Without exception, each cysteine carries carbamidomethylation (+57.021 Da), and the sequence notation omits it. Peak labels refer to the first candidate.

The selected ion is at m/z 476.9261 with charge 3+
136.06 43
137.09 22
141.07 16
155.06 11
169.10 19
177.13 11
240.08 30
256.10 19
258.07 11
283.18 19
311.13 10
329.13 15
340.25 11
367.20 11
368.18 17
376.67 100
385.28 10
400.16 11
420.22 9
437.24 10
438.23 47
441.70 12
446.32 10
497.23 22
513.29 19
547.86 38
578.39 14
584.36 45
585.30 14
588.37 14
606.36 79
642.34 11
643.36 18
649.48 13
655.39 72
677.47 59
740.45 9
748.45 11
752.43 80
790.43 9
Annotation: y1 +K(+8) = 155.06, y2 +T = 256.10, y3 +E = 385.28, y4 +Q = 513.29, y5 +A = 584.36, y6 +A = 655.39, y7 +P = 752.43, y7²⁺ = 376.67, b3 +K(+8)TE = 367.20, b4 +A = 438.23, b6 +PA = 606.36, b7 +A = 677.47, b4-H2O = 420.22, b6-H2O = 588.37, a6 or b12-H2O²⁺ = 578.39, y5 iso1 = 585.30
ID: K(+8)TEAPAAPAAQETK(+8)
Posterior probability: 99%
Runners-up: none found
Modifications: a heavy SILAC label on K1 and a heavy SILAC label on K14
Intensity explained: 60%
Measured neutral mass: 1427.756 Da

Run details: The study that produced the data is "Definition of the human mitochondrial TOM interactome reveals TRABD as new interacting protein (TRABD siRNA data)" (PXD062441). Organism(s): Homo sapiens. Peptides were generated by digestion with trypsin. The instrument in this experiment was Orbitrap Ascend; ions were fragmented by HCD. MS2 resolution: low (0.5 m/z tolerance).